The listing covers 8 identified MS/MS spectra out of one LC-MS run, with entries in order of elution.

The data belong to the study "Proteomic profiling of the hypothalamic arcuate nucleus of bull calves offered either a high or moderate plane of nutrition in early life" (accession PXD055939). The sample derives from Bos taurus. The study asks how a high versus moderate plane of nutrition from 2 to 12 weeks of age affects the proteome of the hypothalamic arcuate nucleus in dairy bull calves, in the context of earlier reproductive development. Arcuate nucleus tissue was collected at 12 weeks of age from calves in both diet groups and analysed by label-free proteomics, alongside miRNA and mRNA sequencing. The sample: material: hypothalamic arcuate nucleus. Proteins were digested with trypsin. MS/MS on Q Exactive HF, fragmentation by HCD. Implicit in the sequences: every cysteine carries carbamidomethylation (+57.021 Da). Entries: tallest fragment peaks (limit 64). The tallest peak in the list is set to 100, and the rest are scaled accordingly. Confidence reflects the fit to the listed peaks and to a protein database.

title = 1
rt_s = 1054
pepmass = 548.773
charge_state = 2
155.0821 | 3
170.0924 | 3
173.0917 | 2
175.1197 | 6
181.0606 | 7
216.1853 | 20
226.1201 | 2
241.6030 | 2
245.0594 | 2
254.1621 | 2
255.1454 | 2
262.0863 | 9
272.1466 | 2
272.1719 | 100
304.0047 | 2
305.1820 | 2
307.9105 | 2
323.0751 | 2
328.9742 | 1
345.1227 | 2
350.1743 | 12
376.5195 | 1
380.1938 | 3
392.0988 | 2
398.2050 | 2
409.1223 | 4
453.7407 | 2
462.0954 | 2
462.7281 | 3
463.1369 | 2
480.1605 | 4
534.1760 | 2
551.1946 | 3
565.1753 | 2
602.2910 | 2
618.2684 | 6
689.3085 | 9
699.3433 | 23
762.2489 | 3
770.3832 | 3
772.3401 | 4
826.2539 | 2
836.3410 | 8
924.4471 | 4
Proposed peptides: {"ATGPAPGPSGER": 0.90}
Share of listed intensity explained: 23%; Cleavages seen: 5 of 11; Protein: Microtubule associated protein 6 (MAP6, E1B919); Position in protein: 76-87; Order taken from the database: A1-T2, G3-P4, G7-E11
Marked peaks: {"155.0821": "b2-H2O", "173.0917": "b2", "175.1197": "y1", "226.1201": "internal GPA", "350.1743": "y7²⁺", "380.1938": "b5-H2O", "398.2050": "b5", "462.7281": "y10²⁺", "602.2910": "y6", "699.3433": "y7", "770.3832": "y8", "924.4471": "y10"}
Probably co-isolated: NM[Oxidation]M[Oxidation]AACDPR, charge 2, m/z 549.21; its peaks: b2 262.0863, y2 272.1719, b3 409.1223, b4 480.1605, b5 551.1946, y5 618.2684, y6 689.3085, b7 826.2539, y7 836.3410

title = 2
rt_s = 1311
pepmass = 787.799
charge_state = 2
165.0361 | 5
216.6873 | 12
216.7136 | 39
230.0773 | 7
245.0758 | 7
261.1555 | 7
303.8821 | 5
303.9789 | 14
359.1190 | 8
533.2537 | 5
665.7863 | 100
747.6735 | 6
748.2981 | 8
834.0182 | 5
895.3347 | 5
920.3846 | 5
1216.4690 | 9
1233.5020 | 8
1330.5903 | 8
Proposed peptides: {"NDESSFM[Oxidation]NDEENK": 0.90}
Share of listed intensity explained: 17%; Cleavages seen: 5 of 12; Protein: Pro-MCH (PMCH, A1Z2Z3); Position in protein: 68-80; Order taken from the database: N1-D2, S4-F6, N8-E11, N12-K13
Marked peaks: {"230.0773": "b2", "261.1555": "y2", "359.1190": "b3", "748.2981": "y6", "895.3347": "y7", "1216.4690": "y10"}

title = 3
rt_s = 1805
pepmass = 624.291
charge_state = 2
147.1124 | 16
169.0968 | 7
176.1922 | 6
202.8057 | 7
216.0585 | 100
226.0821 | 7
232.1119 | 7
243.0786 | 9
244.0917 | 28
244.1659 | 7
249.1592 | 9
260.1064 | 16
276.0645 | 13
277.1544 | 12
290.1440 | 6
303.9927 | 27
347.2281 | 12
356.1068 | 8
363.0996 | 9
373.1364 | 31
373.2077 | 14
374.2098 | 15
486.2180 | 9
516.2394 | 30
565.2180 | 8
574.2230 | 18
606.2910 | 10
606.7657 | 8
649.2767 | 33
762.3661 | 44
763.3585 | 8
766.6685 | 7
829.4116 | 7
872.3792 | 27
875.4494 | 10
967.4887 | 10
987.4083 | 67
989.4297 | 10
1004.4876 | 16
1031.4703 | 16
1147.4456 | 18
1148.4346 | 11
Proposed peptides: {"DQEILGENDSK": 0.99}
Share of listed intensity explained: 28%; Cleavages seen: 5 of 10; Protein: Crystallin beta-gamma domain containing 1 (CRYBG1, A0A3Q1MCW7); Position in protein: 788-798; Order taken from the database: D1-Q2, G6-S10
Marked peaks: {"147.1124": "y1", "226.0821": "b2-H2O", "244.0917": "b2", "356.1068": "b3-NH3", "373.1364": "b3", "486.2180": "b4", "649.2767": "y6", "762.3661": "y7", "875.4494": "y8", "1004.4876": "y9"}

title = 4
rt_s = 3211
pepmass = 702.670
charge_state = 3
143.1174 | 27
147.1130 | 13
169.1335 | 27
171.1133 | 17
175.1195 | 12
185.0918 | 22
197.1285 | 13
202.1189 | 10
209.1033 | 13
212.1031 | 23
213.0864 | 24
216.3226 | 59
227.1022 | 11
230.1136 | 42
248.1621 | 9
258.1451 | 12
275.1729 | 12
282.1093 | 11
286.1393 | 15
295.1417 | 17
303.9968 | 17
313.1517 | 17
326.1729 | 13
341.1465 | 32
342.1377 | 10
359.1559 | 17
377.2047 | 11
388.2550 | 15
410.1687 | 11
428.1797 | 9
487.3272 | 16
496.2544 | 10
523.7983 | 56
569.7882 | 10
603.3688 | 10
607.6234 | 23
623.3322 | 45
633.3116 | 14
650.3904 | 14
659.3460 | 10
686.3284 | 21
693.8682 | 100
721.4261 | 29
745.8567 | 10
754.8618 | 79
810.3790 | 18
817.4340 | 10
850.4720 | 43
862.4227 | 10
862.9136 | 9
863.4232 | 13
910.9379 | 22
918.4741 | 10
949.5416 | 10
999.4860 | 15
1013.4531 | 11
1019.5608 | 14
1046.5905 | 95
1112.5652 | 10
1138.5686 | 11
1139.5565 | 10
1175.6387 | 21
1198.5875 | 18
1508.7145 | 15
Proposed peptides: {"AVDPSQPDSAGYTALHYASR": 0.99}
Share of listed intensity explained: 27%; Cleavages seen: 9 of 19; Protein: Ankyrin repeat domain-containing protein 39 (ANKRD39, Q0P5B9); Position in protein: 54-73; Order taken from the database: A1-V2, P4-Q6, P7-A10, G11-Y12, A14-L15, Y17-S19
Marked peaks: {"143.1174": "a2", "171.1133": "b2", "175.1195": "y1", "258.1451": "a3", "286.1393": "b3", "295.1417": "internal PSQ-H2O", "313.1517": "internal PSQ", "341.1465": "internal QPD", "428.1797": "internal DPSQ", "496.2544": "y4", "569.7882": "y10²⁺", "607.6234": "y17³⁺", "633.3116": "y5", "745.8567": "y14-H2O²⁺", "754.8618": "y14²⁺", "817.4340": "y7", "910.9379": "y17²⁺", "918.4741": "y8", "1138.5686": "y10", "1508.7145": "y14"}

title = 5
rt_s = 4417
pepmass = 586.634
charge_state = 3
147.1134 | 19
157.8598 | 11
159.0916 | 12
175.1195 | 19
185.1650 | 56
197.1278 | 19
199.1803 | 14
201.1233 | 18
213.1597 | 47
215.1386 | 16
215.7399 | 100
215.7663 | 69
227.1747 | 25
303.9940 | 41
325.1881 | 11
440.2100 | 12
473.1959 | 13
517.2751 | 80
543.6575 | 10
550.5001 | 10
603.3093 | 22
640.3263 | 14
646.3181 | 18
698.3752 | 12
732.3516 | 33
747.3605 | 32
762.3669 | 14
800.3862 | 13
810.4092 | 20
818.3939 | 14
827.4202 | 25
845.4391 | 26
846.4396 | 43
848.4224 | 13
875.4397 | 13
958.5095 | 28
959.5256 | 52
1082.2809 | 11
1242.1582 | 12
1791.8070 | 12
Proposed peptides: {"QLLDEVEIATEPTGSR": 0.90}
Share of listed intensity explained: 19%; Cleavages seen: 6 of 15; Protein: IGBP1 protein (IGBP1, A7YY24); Position in protein: 22-37; Order taken from the database: Q1-V6, I8-A9, P12-S15
Marked peaks: {"175.1195": "y1", "517.2751": "y5", "646.3181": "y6", "698.3752": "b6", "747.3605": "y7", "800.3862": "y8-H2O", "827.4202": "b7"}

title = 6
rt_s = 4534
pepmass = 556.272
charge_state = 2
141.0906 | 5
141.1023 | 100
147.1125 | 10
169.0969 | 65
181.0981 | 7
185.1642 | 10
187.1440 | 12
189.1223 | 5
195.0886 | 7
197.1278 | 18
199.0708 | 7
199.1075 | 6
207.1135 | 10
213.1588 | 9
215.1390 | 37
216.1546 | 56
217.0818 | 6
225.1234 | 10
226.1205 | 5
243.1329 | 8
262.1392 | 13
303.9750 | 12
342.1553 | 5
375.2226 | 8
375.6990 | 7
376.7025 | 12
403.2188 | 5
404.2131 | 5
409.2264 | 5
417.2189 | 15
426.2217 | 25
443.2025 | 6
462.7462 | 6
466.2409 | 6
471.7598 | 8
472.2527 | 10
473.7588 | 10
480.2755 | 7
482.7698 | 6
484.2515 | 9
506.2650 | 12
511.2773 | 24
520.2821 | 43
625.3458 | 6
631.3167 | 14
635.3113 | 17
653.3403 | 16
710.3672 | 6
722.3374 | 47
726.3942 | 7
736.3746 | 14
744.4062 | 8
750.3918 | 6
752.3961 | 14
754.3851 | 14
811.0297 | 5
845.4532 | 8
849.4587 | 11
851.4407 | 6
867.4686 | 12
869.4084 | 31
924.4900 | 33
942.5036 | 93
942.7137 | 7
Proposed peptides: {"ELFSEMLDK": 0.99}
Share of listed intensity explained: 19%; Cleavages seen: 7 of 8; Order taken from the database: E1-L2
Marked peaks: {"147.1125": "y1", "215.1390": "a2", "225.1234": "b2-H2O", "243.1329": "b2", "262.1392": "y2", "375.2226": "y3", "506.2650": "y4", "635.3113": "y5", "722.3374": "y6", "869.4084": "y7"}

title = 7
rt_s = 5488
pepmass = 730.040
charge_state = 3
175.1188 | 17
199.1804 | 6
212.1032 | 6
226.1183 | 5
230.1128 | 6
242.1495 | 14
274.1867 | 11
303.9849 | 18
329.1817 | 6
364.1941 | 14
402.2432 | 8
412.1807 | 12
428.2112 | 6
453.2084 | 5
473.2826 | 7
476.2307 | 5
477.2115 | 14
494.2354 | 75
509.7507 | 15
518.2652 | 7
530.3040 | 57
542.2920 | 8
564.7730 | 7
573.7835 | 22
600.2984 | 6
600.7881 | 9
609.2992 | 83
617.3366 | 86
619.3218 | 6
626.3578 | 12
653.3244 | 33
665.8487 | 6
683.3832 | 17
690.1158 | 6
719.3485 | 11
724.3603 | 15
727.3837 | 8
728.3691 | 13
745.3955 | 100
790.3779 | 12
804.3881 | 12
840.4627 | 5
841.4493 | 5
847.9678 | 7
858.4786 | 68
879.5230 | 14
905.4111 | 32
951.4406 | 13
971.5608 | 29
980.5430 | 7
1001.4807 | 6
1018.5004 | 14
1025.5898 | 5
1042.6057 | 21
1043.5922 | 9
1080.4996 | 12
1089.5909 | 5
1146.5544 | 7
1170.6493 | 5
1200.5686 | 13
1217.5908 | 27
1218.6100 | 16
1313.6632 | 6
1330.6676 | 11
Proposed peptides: {"VREQLGPVTQEFWDNLEK": 0.90}
Share of listed intensity explained: 10%; Cleavages seen: 6 of 17; Protein: Apolipoprotein A-I (APOA1, P15497); Position in protein: 83-100; Order taken from the database: V1-L5, P7-T9, W13-K18
Marked peaks: {"476.2307": "y7²⁺", "600.2984": "y5-H2O", "619.3218": "b11²⁺", "626.3578": "b5", "683.3832": "b6", "724.3603": "parent-NH3³⁺", "804.3881": "y6", "951.4406": "y7", "980.5430": "b9", "1080.4996": "y8"}

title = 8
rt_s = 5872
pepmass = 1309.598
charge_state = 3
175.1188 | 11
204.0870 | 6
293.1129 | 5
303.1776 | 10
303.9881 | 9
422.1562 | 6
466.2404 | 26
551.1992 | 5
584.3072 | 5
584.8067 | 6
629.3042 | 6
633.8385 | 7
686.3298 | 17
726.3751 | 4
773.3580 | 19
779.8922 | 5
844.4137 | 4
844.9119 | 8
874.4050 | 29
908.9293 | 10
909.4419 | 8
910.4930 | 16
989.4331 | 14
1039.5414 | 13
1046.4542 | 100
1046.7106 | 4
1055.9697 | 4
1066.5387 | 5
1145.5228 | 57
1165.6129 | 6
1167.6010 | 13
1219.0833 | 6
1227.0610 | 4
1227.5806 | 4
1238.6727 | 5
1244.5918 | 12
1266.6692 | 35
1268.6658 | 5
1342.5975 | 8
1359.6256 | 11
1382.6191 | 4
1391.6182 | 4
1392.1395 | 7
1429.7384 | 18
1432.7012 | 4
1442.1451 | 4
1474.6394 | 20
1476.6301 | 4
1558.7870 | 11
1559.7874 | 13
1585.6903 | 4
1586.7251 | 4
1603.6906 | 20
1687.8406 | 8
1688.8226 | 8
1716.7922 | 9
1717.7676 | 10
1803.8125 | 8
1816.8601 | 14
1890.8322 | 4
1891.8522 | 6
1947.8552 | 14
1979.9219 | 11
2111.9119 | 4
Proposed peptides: {"TPEELRAIEQVYEEEYGSSLEDDVVGDTSGYYQR": 0.99}
Share of listed intensity explained: 82%; Cleavages seen: 26 of 33; Protein: Annexin A5 (ANXA5, P81287); Position in protein: 118-151; Order taken from the database: T1-R6, A7-I8, S19-L20
Marked peaks: {"175.1188": "y1", "293.1129": "internal YE", "303.1776": "y2", "422.1562": "internal YEE", "466.2404": "y3", "551.1992": "internal YEEE", "584.3072": "b10²⁺", "584.8067": "b10²⁺ M+1", "629.3042": "y4", "633.8385": "b11²⁺", "686.3298": "y5", "726.3751": "b6", "773.3580": "y6", "779.8922": "b13²⁺", "844.4137": "b14²⁺", "874.4050": "y7", "908.9293": "b15²⁺", "910.4930": "b8", "989.4331": "y8", "1039.5414": "b9", "1046.4542": "y9", "1055.9697": "y19²⁺", "1145.5228": "y10", "1167.6010": "b10", "1227.0610": "b21²⁺", "1238.6727": "a11", "1244.5918": "y11", "1266.6692": "b11", "1342.5975": "y12-NH3", "1359.6256": "y12", "1382.6191": "b24-H2O²⁺", "1429.7384": "b12", "1474.6394": "y13", "1558.7870": "b13", "1559.7874": "b13 M+1", "1585.6903": "y14-H2O", "1603.6906": "y14", "1803.8125": "y16", "1816.8601": "b15", "1890.8322": "y17", "1947.8552": "y18", "1979.9219": "b16"}